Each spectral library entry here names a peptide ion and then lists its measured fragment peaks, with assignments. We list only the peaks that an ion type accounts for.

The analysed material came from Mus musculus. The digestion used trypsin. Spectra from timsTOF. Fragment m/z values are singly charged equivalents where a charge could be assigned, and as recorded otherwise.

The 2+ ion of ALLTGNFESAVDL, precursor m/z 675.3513
157.13[36.67] a2
185.13[35.96] b2
229.12[29.74] y2-H2O
247.13[100.00] y2
258.14[11.79] int. SAV
298.21[12.10] b3
399.26[8.77] b4
420.19[4.36] int. TGNF
553.30[9.00] b6-NH3
570.32[4.77] b6
700.36[9.94] b7-NH3
717.40[11.36] b7
828.42[4.91] b8-H2O
915.45[12.49] b9-H2O
986.49[14.43] b10-H2O
1004.50[9.32] b10
Est. probability: 99%

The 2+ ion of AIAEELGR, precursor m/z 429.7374
84.05[5.84] imm(E-H2O)
86.10[100.00] imm(L/I)
112.09[1.80] imm(R-NH3)
157.13[82.81] a2
158.09[1.58] y1-NH3
173.09[4.75] int. AE-CO
175.12[8.54] y1
185.13[23.89] b2
201.09[6.41] int. AE
215.14[1.16] int. EL-CO
232.14[2.92] y2
243.13[1.55] int. EL
256.17[1.24] b3
328.20[1.38] y3-NH3
330.13[1.95] int. AEE
345.23[7.24] y3
474.27[10.50] y4
603.31[8.29] y5
657.32[1.17] y6-NH3
674.35[43.04] y6
Est. probability: 99%

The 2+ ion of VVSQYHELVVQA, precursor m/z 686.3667
101.07[52.66] imm(Q)
102.06[7.06] imm(E)
110.07[20.19] imm(H)
136.08[53.52] imm(Y)
171.15[73.60] a2
199.14[33.33] b2
200.10[81.48] y2-H2O
201.09[72.04] y2-NH3
218.11[48.28] y2
300.16[6.52] y3-NH3
317.18[10.13] y3
380.20[4.70] int. HEL
469.74[4.31] b8-H2O^2+
478.75[7.39] b8^2+
479.26[7.96] int. HELV
528.28[3.83] b9^2+
714.36[12.85] b6
815.41[6.91] a7
843.40[43.11] b7
928.49[17.58] a8
956.48[100.00] b8
1027.56[7.58] a9
1055.55[87.79] b9
1154.63[27.00] b10
Est. probability: 99%